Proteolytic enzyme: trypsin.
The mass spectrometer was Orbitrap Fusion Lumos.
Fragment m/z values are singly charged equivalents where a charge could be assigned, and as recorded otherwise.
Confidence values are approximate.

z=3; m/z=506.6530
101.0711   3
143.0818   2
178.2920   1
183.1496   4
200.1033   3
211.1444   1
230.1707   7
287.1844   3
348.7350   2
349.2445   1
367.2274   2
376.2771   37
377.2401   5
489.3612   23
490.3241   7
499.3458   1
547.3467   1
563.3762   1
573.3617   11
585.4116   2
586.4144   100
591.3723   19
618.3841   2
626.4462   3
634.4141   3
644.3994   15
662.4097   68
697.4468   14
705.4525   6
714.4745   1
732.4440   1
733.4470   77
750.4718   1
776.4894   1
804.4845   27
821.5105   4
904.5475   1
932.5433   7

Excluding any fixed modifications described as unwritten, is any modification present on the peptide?
Yes, this peptide has a TMT 6/10/11-plex tag on the N-terminus and a TMT 6/10/11-plex tag on K10.

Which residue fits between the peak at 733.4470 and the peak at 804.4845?
Spacing 71.0375 -> alanine (A), residue mass 71.0371.

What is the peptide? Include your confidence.
1) (tmt)-FLTAAAQPLK(tmt) [0.99]

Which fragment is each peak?
y1 (376.2771), y2 (489.3612), y3 (586.4144), y4 (714.4745), b1 (377.2401), b2 (490.3241), b3 (591.3723), b4 (662.4097), b5 (733.4470), b6 (804.4845), b7 (932.5433), y4-NH3 (697.4468), b3-H2O (573.3617), b4-H2O (644.3994), a1 (349.2445), a3 (563.3762), a4 (634.4141), a5 (705.4525), a6 (776.4894), a7 (904.5475), internal AA (143.0818), internal PL-CO (183.1496), internal AQ (200.1033), internal PL (211.1444), Q immonium (101.0711), cleaved tag (230.1707)

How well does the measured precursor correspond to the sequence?
That is an error of -0.7 ppm, since the calculated m/z is 506.6534.

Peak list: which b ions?
b1, b2, b3, b4, b5, b6 and b7.

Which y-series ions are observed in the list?
y1, y2, y3 and y4.